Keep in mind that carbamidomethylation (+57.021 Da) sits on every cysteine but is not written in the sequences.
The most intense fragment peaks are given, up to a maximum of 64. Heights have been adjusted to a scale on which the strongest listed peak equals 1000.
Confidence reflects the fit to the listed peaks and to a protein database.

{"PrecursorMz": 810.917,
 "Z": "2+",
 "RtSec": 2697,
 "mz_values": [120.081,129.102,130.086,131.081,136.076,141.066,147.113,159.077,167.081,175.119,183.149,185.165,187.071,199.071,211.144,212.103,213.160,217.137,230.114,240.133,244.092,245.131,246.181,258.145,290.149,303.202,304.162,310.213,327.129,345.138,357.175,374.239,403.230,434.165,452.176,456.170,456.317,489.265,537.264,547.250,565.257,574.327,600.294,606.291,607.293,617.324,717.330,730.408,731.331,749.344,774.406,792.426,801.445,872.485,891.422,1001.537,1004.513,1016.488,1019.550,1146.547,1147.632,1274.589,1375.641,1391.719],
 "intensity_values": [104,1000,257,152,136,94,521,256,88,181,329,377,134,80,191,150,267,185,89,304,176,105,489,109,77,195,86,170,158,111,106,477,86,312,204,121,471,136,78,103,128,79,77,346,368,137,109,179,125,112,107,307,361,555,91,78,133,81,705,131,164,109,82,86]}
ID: GTADEKFAALQDAGVK (99%)
Formula: C70H113N19O25
Explained intensity: 62%
Cleavages seen: 14 of 15
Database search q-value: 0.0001
Observed mass: 1619.819 Da
Residues whose order the peaks leave open: G1-T2
What each peak is:
| m/z | ion |
|---|---|
| 129.102 | y1-H2O |
| 1019.550 | y10 |
| 872.485 | y9 |
| 147.113 | y1 |
| 246.181 | y2 |
| 374.239 | y4 |
| 801.445 | y8 |
| 240.133 | internal EK-H2O |
| 130.086 | y1-NH3 |
| 159.077 | b2 |
| 303.202 | y3 |
| 730.408 | y7 |
| 244.092 | internal QD |
| 1147.632 | y11 |
| 327.129 | b4-H2O |
| 131.081 | a2 |
| 212.103 | b3-H2O |
| 617.324 | y6 |
| 489.265 | y5 |
| 187.071 | internal AD |
| 1004.513 | b10 |
| 731.331 | b7-H2O |
| 456.170 | b5-H2O |
| 749.344 | b7 |
| 345.138 | b4 |
| 258.145 | internal EK |
| 357.175 | internal LQD |
| 120.081 | imm F |
| 141.066 | b2-H2O |
| 891.422 | b9 |
| 230.114 | b3 |
| 1391.719 | y13 |
| 403.230 | internal FAAL |
| 1375.641 | b14 |
| 574.327 | y11 2+ |
| 1001.537 | y10-H2O |
| 290.149 | internal FAA |
| 600.294 | y6-NH3 |

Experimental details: Peptides were generated by digestion with trypsin. Spectra from Q Exactive, fragmentation method HCD.